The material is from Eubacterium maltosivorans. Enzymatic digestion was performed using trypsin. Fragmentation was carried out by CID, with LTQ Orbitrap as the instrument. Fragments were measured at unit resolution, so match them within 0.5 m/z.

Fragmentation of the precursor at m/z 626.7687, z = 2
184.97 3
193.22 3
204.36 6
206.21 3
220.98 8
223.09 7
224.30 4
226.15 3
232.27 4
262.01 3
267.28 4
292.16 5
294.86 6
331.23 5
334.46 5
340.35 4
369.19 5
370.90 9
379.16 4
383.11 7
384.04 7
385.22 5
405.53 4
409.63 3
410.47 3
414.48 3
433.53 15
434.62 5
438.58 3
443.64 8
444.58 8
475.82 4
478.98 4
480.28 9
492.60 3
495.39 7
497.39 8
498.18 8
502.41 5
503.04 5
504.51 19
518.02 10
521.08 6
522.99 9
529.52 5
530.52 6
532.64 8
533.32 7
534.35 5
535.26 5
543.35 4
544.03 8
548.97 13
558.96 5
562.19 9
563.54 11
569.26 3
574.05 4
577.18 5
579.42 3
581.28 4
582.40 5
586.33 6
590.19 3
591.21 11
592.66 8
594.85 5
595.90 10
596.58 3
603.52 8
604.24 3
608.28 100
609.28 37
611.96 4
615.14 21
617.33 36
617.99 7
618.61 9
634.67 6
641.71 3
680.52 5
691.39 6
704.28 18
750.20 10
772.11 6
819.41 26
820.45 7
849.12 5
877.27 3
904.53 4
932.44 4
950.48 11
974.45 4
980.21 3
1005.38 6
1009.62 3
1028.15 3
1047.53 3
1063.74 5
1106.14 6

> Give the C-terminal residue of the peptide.
Lysine [K].

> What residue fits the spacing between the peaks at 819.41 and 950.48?
Delta = 131.07; match: methionine (M) (residue mass 131.04).

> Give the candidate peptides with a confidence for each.
#1 GMNMDAAEGQTK | 99%

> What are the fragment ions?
{"y5": 562.19, "y7": 704.28, "y8": 819.41, "y9": 950.48, "b5": 548.97, "b9": 877.27, "b10": 1005.38, "y6-18": 615.14, "y9-18": 932.44, "a5": 521.08, "p-18(2+)": 617.33, "p-17(2+)": 618.61}

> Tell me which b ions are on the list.
b5, b9 and b10.

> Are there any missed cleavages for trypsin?
Zero missed sites.